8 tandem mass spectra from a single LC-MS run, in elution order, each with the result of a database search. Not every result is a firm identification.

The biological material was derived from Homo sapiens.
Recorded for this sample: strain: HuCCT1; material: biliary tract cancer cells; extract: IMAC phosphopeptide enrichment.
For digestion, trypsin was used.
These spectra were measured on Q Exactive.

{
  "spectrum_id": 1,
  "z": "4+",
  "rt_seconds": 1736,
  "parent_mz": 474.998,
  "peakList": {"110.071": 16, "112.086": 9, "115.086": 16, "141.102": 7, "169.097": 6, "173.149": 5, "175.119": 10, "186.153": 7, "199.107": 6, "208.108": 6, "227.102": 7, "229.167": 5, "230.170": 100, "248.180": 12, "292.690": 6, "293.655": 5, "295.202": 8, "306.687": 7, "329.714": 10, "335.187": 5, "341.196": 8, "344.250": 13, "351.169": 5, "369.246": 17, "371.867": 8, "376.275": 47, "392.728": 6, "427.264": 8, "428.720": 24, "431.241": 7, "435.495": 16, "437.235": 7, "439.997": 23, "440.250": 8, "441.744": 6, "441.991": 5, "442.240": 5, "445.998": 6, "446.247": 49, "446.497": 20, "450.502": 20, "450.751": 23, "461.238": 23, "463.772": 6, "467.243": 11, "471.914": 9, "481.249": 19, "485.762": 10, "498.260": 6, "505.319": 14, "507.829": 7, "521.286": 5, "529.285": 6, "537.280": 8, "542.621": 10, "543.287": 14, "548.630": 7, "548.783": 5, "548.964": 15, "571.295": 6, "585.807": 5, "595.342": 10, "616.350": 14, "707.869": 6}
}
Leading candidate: (tmt)-RPEEDRES(ph)GRK(tmt)
Certainty: confident, 99%
Alternative assignments: none close
What each peak is: {"376.275": "y1", "295.202": "y3²⁺", "306.687": "b3²⁺", "428.720": "b5²⁺", "571.295": "b7²⁺", "329.714": "y4-H3PO4²⁺", "595.342": "b3-NH3", "498.260": "b6-NH3²⁺", "450.502": "parent-H3PO4⁴⁺", "112.086": "Imm-R-NH3", "230.170": "whole tag", "450.751": "parent-H3PO4⁴⁺+i"}

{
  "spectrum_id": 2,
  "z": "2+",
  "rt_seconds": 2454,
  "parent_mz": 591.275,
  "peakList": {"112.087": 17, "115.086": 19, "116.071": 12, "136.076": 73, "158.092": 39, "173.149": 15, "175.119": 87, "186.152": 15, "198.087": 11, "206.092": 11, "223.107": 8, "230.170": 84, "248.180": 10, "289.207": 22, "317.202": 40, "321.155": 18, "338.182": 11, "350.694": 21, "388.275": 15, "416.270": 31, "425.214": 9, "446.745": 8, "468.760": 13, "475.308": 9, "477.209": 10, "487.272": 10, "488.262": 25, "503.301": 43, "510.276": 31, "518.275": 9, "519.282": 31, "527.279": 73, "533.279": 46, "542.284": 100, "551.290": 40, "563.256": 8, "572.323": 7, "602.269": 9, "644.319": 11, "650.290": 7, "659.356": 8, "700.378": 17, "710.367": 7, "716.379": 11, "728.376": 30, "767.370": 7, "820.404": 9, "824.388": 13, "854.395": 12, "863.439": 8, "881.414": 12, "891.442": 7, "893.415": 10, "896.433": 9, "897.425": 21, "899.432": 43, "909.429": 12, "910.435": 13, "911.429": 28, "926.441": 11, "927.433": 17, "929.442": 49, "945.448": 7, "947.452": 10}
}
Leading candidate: (tmt)-SVSSS(ph)SYR
Certainty: possible, 45%
Alternative assignments: (tmt)-SVSS(ph)SSYR (possible, 45%); (tmt)-SVS(ph)SSSYR (unlikely, 5%)
The doubt is over which residue is modified.
What each peak is for the first candidate: {"175.119": "y1", "338.182": "y2", "425.214": "y3", "317.202": "b1", "416.270": "b2", "503.301": "b3", "158.092": "y1-NH3", "321.155": "y2-NH3", "767.370": "y7-H3PO4", "572.323": "b4-H2O", "659.356": "b5-H3PO4", "289.207": "a1", "388.275": "a2", "475.308": "a3", "542.284": "parent-H3PO4²⁺", "112.087": "Imm-R-NH3", "136.076": "Imm-Y", "230.170": "whole tag"}

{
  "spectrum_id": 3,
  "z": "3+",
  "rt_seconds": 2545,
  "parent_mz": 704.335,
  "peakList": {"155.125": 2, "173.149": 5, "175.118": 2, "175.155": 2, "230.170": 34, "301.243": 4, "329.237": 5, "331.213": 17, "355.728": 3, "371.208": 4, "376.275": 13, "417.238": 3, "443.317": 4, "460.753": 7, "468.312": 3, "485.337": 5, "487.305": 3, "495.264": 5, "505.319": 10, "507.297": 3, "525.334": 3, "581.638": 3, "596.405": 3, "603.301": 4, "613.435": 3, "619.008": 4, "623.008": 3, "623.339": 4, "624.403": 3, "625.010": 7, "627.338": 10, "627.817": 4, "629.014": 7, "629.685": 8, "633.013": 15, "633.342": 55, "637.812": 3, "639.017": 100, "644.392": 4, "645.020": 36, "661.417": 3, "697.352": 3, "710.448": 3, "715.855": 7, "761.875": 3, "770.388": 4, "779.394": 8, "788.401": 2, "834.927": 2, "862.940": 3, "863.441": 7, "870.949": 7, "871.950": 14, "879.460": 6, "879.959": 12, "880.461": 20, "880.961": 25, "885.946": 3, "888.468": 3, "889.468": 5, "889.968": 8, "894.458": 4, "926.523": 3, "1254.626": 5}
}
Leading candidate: (tmt)-VRGVS(ph)SES(ph)SGDREK(tmt)
Certainty: probable, 90%
Alternative assignments: (tmt)-VRGVS(ph)SESS(ph)GDREK(tmt) (unlikely, 10%)
The doubt is over which residue is modified.
What each peak is for the first candidate: {"376.275": "y1", "505.319": "y2", "661.417": "y3", "331.213": "y3²⁺", "417.238": "y5²⁺", "460.753": "y6²⁺", "329.237": "b1", "485.337": "b2", "487.305": "y2-H2O", "644.392": "y3-NH3", "495.264": "y7-H3PO4²⁺", "603.301": "y9-H3PO4²⁺", "468.312": "b2-NH3", "525.334": "b3-NH3", "624.403": "b4-NH3", "710.448": "b5-H3PO4", "355.728": "b5-H3PO4²⁺", "926.523": "b7-H3PO4", "301.243": "a1", "230.170": "whole tag"}

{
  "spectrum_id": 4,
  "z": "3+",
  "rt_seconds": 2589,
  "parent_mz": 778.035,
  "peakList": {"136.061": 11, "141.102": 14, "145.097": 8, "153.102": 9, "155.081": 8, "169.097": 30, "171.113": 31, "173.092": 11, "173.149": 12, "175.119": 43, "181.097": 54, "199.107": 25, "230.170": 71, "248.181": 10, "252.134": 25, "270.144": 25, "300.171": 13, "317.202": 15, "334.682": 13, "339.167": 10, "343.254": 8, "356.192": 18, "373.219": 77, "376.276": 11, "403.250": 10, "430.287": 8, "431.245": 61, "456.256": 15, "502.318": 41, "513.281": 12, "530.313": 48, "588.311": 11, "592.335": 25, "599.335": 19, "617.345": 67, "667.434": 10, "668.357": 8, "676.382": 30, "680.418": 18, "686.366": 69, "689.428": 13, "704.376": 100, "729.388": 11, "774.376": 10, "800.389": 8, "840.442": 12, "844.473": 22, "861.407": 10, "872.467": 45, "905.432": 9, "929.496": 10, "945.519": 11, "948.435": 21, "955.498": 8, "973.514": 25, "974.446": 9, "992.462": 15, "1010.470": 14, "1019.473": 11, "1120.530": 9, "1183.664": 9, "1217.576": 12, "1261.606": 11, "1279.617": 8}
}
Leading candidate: (tmt)-SNVSSPATPTASSSSSTT(ph)PTR
Certainty: likely, 75%
Alternative assignments: (tmt)-SNVSSPATPTASSSS(ph)STTPTR (unlikely, 5%)
The doubt is over which residue is modified.
What each peak is for the first candidate: {"175.119": "y1", "373.219": "y3", "317.202": "b1", "431.245": "b2", "530.313": "b3", "617.345": "b4", "704.376": "b5", "872.467": "b7", "973.514": "b8", "356.192": "y3-NH3", "456.256": "y4-H3PO4", "905.432": "y9-H3PO4", "992.462": "y10-H3PO4", "1261.606": "y13-H3PO4", "513.281": "b3-NH3", "599.335": "b4-H2O", "686.366": "b5-H2O", "955.498": "b8-H2O", "403.250": "a2", "502.318": "a3", "676.382": "a5", "844.473": "a7", "945.519": "a8", "141.102": "PA-CO internal", "145.097": "AT-CO internal", "155.081": "AT-H2O internal", "169.097": "PA internal", "171.113": "TP-CO internal", "173.092": "AT internal", "181.097": "TP-H2O internal", "199.107": "TP internal", "252.134": "PAT-H2O internal", "270.144": "PAT internal", "230.170": "whole tag"}

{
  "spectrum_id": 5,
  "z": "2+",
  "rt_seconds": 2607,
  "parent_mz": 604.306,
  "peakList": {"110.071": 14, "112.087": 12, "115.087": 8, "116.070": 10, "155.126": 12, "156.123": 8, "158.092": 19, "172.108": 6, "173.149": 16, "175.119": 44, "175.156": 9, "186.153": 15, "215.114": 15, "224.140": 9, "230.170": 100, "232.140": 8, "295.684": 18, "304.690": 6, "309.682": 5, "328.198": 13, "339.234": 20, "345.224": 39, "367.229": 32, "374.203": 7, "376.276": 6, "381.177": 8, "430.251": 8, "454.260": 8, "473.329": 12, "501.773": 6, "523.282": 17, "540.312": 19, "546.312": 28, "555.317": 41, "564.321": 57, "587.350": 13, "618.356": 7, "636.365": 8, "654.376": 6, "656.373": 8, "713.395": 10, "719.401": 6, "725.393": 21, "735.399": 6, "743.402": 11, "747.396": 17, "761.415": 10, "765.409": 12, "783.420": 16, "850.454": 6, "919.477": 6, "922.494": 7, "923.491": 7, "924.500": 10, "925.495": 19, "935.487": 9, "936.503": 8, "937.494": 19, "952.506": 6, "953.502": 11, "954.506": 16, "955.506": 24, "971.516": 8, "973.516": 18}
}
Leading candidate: (tmt)-HSS(ph)LELGR
Certainty: confident, 99%
Alternative assignments: none close
What each peak is: {"175.119": "y1", "232.140": "y2", "345.224": "y3", "587.350": "y5", "367.229": "b1", "454.260": "b2", "158.092": "y1-NH3", "215.114": "y2-NH3", "328.198": "y3-NH3", "656.373": "y6-H3PO4", "743.402": "y7-H3PO4", "523.282": "b3-H3PO4", "636.365": "b4-H3PO4", "765.409": "b5-H3PO4", "339.234": "a1", "555.317": "parent-H3PO4²⁺", "110.071": "Imm-H", "112.087": "Imm-R-NH3", "230.170": "whole tag"}

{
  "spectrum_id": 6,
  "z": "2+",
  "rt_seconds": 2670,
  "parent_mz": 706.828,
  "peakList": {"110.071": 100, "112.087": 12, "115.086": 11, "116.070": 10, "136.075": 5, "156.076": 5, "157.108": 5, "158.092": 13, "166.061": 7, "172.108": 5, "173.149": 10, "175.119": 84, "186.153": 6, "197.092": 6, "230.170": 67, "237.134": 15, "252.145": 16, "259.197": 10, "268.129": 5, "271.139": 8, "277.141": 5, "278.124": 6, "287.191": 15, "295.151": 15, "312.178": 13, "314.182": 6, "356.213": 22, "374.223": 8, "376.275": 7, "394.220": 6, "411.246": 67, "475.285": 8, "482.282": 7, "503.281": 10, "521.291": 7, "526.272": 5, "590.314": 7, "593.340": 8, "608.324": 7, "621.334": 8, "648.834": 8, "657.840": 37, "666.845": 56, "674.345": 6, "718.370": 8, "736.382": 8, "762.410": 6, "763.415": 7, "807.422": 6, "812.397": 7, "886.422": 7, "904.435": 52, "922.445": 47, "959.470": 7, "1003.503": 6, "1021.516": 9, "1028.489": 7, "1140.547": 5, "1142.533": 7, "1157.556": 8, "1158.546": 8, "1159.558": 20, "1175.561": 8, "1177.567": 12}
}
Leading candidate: (tmt)-GS(ph)FSQADVHR
Certainty: likely, 65%
Alternative assignments: (tmt)-GSFS(ph)QADVHR (unlikely, 30%)
The doubt is over which residue is modified.
What each peak is for the first candidate: {"175.119": "y1", "312.178": "y2", "411.246": "y3", "526.272": "y4", "812.397": "y7", "959.470": "y8", "287.191": "b1", "157.108": "y1-H2O", "158.092": "y1-NH3", "295.151": "y2-NH3", "394.220": "y3-NH3", "1028.489": "y9-H3PO4", "356.213": "b2-H3PO4", "503.281": "b3-H3PO4", "590.314": "b4-H3PO4", "718.370": "b5-H3PO4", "904.435": "b7-H3PO4", "1003.503": "b8-H3PO4", "259.197": "a1", "657.840": "parent-H3PO4²⁺", "237.134": "VH internal", "110.071": "Imm-H", "112.087": "Imm-R-NH3", "230.170": "whole tag"}

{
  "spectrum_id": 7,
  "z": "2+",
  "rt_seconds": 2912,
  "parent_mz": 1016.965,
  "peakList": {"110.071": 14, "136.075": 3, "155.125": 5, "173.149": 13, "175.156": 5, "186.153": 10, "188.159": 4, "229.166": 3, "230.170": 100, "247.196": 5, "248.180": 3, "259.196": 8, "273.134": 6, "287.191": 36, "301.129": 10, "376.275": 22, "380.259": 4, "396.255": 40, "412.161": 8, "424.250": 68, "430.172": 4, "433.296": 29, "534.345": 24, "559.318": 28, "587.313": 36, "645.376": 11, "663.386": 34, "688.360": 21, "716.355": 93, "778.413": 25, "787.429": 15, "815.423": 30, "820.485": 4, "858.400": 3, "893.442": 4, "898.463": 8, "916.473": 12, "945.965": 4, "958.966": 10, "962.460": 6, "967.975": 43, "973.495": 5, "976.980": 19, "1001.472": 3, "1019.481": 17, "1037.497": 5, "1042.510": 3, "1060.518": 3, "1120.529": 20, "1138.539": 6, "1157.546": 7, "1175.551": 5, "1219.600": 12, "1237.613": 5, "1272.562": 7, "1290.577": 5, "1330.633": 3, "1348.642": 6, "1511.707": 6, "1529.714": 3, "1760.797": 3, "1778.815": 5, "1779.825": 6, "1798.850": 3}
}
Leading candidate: (tmt)-GHYEVTGS(ph)DDETGK(tmt)
Certainty: confident, 99%
Alternative assignments: none close
What each peak is: {"376.275": "y1", "433.296": "y2", "534.345": "y3", "663.386": "y4", "778.413": "y5", "893.442": "y6", "287.191": "b1", "424.250": "b2", "587.313": "b3", "716.355": "b4", "815.423": "b5", "916.473": "b6", "973.495": "b7", "645.376": "y4-H2O", "962.460": "y7-H3PO4", "1019.481": "y8-H3PO4", "1120.529": "y9-H3PO4", "1219.600": "y10-H3PO4", "1348.642": "y11-H3PO4", "1511.707": "y12-H3PO4", "898.463": "b6-H2O", "1042.510": "b8-H3PO4", "1157.546": "b9-H3PO4", "1272.562": "b10-H3PO4", "259.196": "a1", "396.255": "a2", "559.318": "a3", "688.360": "a4", "787.429": "a5", "967.975": "parent-H3PO4²⁺", "273.134": "HY-CO internal", "301.129": "HY internal", "412.161": "HYE-H2O internal", "430.172": "HYE internal", "110.071": "Imm-H", "136.075": "Imm-Y", "230.170": "whole tag"}

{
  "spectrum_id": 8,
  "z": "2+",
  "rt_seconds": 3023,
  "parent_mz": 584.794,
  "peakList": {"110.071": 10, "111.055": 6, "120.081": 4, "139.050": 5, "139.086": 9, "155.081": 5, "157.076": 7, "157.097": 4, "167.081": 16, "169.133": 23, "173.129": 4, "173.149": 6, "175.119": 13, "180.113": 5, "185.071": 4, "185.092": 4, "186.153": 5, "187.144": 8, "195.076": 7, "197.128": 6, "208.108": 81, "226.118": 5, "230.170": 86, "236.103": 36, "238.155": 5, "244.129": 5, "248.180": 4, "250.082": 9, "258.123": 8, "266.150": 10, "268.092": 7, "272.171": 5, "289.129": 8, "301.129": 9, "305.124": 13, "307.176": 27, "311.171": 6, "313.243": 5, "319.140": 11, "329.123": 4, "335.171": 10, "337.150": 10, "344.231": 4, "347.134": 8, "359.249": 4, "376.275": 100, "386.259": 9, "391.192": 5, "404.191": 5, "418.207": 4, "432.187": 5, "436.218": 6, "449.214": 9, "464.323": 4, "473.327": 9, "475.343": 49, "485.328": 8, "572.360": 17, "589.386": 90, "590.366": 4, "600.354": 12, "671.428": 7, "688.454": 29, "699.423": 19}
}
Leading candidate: (ac)-SSS(ph)PVNVK(tmt)
Certainty: likely, 75%
Alternative assignments: (ac)-SS(ph)SPVNVK(tmt) (unlikely, 15%); (ac)-S(ph)SSPVNVK(tmt) (unlikely, 5%)
The doubt is over which residue is modified.
What each peak is for the first candidate: {"376.275": "y1", "475.343": "y2", "589.386": "y3", "688.454": "y4", "359.249": "y1-NH3", "572.360": "y3-NH3", "671.428": "y4-NH3", "311.171": "PVN internal", "230.170": "whole tag"}